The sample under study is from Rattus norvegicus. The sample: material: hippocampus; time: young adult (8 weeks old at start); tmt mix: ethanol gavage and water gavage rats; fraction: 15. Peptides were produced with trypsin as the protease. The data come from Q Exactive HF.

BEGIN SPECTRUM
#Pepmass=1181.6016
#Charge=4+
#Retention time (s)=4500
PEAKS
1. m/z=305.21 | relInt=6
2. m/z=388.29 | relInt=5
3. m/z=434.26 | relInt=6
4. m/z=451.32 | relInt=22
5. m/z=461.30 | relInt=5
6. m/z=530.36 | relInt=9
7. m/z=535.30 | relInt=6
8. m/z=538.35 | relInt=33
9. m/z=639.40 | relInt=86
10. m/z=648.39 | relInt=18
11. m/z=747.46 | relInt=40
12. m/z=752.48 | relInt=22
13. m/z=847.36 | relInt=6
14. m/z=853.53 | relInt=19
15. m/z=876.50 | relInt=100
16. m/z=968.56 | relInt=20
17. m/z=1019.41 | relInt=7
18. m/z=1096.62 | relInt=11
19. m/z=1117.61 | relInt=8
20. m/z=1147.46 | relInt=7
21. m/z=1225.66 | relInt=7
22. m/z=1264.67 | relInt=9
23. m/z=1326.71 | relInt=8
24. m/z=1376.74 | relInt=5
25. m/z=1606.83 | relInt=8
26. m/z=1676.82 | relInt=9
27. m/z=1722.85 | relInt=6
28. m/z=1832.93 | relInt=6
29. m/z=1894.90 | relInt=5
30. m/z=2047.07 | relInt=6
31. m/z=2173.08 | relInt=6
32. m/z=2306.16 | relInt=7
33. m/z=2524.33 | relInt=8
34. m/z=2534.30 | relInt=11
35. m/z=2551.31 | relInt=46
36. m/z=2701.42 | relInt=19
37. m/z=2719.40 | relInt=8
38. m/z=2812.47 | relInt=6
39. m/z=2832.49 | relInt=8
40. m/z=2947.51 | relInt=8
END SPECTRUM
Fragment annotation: 451.32: y1+ +K(tmtpro); 538.35: y2+ +S; 639.40: y3+ +T; 752.48: y4+ +I; 853.53: y5+ +T; 968.56: y6+ +D; 1096.62: y7+ +Q; 1225.66: y8+ +E; 1326.71: y9+ +T; 2173.08: y17+; 434.26: b1+ +(tmtpro)-E; 535.30: b2+ +T; 648.39: b3+ +L; 747.46: b4+ +V; 876.50: b5+ +E; 1117.61: b8+ +PGS; 1264.67: b9+ +F; 2551.31: b18+; 2719.40: b20+ +PA; 2832.49: b21+ +L; 2947.51: b22+ +D; 2812.47: y20-H2O+; 2534.30: b18-NH3+; 2701.42: b20-H2O+; 530.36: PK(tmtpro) internal; 305.21: whole tag
Candidate peptides:
1) (tmtpro)-ETLVEPGSFSQQNGDQPK(tmtpro)PALDTGYETEQDTITSK(tmtpro) (confidence 0.99)
Formula: C186[13C]21H327N45[15N]6O73; Calculated mass: 4722.3970 Da; Cleavages seen: 20 of 34; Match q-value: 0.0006; Neutral mass: 4722.377 Da